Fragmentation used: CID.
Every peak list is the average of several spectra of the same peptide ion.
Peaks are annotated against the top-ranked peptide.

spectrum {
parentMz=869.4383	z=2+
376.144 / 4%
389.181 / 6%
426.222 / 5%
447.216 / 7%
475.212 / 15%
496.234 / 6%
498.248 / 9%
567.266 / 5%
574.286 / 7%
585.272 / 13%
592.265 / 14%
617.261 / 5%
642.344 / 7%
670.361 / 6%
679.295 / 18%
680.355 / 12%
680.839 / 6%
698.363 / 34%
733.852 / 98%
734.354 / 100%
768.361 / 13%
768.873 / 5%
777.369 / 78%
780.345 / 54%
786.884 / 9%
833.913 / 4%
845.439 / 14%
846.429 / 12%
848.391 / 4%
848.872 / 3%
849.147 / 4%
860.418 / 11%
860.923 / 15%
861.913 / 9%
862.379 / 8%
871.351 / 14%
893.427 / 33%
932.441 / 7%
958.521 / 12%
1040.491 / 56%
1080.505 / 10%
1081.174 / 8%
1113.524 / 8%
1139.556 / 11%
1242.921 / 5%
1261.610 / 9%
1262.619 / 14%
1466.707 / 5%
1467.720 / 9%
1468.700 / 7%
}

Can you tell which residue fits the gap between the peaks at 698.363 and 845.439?
The gap equals 147.076 and corresponds to phenylalanine (F), which has a residue mass of 147.068.

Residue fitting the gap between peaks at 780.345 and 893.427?
Taking the difference yields 113.082, in agreement with leucine or isoleucine (L/I), residue mass 113.084.

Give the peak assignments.
734.35 -> y13^2+ M+1, 733.85 -> y13^2+, 777.37 -> y14^2+, 1040.49 -> y9, 780.35 -> y7, 698.36 -> b7, 893.43 -> y8, 679.30 -> y6, 860.92 -> precursor-NH3^2+, 845.44 -> b8, 1262.62 -> b12 M+1, 592.27 -> y5, 768.36 -> y14-H2O^2+, 958.52 -> b9, 680.36 -> b7-H2O, 846.43 -> b8 M+1, 860.42 -> precursor-H2O^2+, 1139.56 -> y10, 1261.61 -> b12, 498.25 -> b5, 447.22 -> y8^2+, 574.29 -> int(PETVF), 670.36 -> a7, 1466.71 -> y13, 768.87 -> y14-H2O^2+ M+1, 833.91 -> y15^2+

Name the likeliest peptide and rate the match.
- AISPETVFITSN[Deamidated]GSWK, 0.99

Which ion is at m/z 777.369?
The ion at m/z 777.369 is y14^2+, corresponding to the last 14 residues (SPETVFITSNGSWK), charge 2+.

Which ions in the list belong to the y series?
y5, y6, y7, y8, y9, y10, y13, y14 and y15.

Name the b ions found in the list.
b5, b7, b8, b9 and b12.